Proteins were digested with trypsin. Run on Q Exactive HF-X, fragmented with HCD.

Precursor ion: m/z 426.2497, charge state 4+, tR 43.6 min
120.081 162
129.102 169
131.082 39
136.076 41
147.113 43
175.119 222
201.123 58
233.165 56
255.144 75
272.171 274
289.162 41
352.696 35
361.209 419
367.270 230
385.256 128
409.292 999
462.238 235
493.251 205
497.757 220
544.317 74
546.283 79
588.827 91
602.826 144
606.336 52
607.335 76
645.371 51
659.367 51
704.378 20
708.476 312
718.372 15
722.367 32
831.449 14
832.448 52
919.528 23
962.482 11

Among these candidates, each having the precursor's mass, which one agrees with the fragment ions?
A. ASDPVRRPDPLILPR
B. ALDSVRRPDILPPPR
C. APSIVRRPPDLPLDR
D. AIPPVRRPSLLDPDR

Answer: A
b and y ions matched in the spectrum: 9 for A, 3 for B, 2 for C and 2 for D.

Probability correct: 0.99
Assignments: 131.082 (a2) | 175.119 (y1) | 255.144 (y2-NH3) | 272.171 (y2) | 385.256 (y3) | 497.757 (b9++) | 544.317 (y14+++) | 546.283 (b10++) | 602.826 (b11++) | 659.367 (b12++) | 708.476 (y6)